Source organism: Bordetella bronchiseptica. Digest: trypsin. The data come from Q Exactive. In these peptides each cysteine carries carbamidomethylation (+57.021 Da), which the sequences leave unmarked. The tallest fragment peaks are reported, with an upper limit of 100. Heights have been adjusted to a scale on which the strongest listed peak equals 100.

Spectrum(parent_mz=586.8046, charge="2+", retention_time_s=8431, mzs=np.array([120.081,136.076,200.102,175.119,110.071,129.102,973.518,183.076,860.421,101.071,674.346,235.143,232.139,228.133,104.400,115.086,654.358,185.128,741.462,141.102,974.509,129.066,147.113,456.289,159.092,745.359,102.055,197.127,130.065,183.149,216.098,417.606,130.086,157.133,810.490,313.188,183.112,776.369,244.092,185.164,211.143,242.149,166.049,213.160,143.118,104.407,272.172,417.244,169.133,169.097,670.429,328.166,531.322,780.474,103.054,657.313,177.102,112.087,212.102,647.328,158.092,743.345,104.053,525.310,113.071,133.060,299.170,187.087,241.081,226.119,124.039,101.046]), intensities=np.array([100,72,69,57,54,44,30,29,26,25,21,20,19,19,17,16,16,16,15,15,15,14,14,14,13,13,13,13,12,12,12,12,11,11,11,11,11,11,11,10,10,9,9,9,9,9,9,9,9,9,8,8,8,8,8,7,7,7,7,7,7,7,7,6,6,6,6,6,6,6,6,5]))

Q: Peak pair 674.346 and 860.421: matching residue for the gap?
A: gap=186.075; residue=tryptophan (W); residue mass=186.079

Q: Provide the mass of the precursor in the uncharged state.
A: Result 1171.595 Da; calc: (m/z − 1.00728) × 2.

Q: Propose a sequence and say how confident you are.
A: AQLWQEIER (99%)

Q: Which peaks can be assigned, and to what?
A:
101.071 Imm-Q
102.055 Imm-E
112.087 Imm-R-17
158.092 y1-17
159.092 Imm-W
175.119 y1
183.076 b2-17
200.102 b2
313.188 b3
417.244 y3
657.313 y5-17
674.346 y5
860.421 y6
973.518 y7